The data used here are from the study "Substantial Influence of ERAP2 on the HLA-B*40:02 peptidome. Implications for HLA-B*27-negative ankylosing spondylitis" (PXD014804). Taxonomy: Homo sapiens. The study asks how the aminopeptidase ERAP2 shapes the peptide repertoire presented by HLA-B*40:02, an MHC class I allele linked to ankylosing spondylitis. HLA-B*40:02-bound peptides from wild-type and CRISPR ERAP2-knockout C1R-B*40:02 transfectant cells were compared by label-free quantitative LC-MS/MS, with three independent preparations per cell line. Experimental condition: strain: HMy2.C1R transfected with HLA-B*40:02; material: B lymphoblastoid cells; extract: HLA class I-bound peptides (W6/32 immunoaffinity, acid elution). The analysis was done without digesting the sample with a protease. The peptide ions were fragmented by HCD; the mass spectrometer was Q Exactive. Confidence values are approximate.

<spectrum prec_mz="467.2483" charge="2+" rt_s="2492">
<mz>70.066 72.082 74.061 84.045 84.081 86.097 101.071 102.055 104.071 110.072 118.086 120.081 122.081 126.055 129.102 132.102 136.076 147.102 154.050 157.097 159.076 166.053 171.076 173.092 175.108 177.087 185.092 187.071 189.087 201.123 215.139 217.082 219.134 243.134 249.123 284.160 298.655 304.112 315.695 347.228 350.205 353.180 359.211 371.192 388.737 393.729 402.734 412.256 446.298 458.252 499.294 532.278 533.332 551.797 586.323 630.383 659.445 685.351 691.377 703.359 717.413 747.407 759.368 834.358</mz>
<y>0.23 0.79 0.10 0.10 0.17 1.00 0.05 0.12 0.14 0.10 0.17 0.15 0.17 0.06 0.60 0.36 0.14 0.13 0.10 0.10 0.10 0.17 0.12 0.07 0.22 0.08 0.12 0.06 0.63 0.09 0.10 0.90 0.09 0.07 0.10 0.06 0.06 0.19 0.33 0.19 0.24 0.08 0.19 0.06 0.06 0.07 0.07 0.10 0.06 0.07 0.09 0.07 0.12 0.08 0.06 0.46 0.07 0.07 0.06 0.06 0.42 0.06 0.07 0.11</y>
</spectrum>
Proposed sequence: SESPSVKSL
Probability correct: 0.99
Calculated monoisotopic mass: 932.4815 Da | Precursor error: +0.6 ppm | From protein: Oxidoreductase NAD-binding domain-containing protein 1 (OXNAD1, Q96HP4) | Order taken from the database: S1-E2
Explained peaks:
70.066	immonium P
72.082	immonium V
84.045	immonium E-H2O
84.081	immonium K-NH3
86.097	immonium L/I
102.055	immonium E
132.102	y1
157.097	int. SP-CO
185.092	int. SP
189.087	a2
201.123	y2-H2O
215.139	y4-NH3^2+
217.082	b2
219.134	y2
284.160	int. PSV
304.112	b3
315.695	y6^2+
347.228	y3
350.205	y7-H2O^2+
359.211	y7^2+
371.192	int. SPSV
412.256	int. PSVK
446.298	y4
533.332	y5
630.383	y6
717.413	y7